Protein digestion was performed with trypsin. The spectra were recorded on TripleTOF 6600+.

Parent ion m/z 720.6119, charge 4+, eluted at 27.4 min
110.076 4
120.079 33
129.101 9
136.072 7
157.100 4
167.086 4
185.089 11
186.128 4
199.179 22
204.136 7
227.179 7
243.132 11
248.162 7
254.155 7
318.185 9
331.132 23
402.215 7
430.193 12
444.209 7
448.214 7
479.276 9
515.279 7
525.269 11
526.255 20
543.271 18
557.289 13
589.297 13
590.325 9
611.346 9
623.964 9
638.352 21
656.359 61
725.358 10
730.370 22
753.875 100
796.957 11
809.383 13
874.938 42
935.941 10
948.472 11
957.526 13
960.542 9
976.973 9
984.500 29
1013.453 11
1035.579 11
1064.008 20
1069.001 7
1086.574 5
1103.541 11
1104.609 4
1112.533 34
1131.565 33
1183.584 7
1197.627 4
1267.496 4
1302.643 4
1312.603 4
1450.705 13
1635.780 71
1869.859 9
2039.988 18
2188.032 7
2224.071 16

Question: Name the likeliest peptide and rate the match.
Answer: IISENVPSSGFLEGFETDARPTFHTK
Confidence in the match: firm
Runners-up: none close

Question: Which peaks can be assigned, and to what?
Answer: 248.162: y2 | 957.526: y8 | 479.276: y8 2+ | 1302.643: y11 | 725.358: y12 2+ | 753.875: y13 2+ | 1635.780: y14 | 874.938: y15 2+ | 948.472: y16 2+ | 976.973: y17 2+ | 2039.988: y18 | 1064.008: y19 2+ | 2224.071: y20 | 1112.533: y20 2+ | 227.179: b2 | 557.289: b5 | 656.359: b6 | 984.500: b10 | 1131.565: b11 | 129.101: y1-H2O | 809.383: y14-H2O 2+ | 1103.541: y20-H2O 2+ | 638.352: b6-H2O | 199.179: a2 | 243.132: int(LE) | 430.193: int(SENV) | 444.209: int(ISEN) | 589.297: int(PSSGFL) | 120.079: immonium F

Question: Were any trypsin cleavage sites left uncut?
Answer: No, none.

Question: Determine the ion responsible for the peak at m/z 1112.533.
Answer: The identity of the m/z 1112.533 peak is y20 2+: the last 20 residues (PSSGFLEGFETDARPTFHTK), charge 2+.

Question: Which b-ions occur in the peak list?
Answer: b2, b5, b6, b10 and b11.

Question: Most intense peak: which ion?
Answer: The peak at m/z 753.875 comes from y13 2+, that is, the last 13 residues (GFETDARPTFHTK), charge 2+.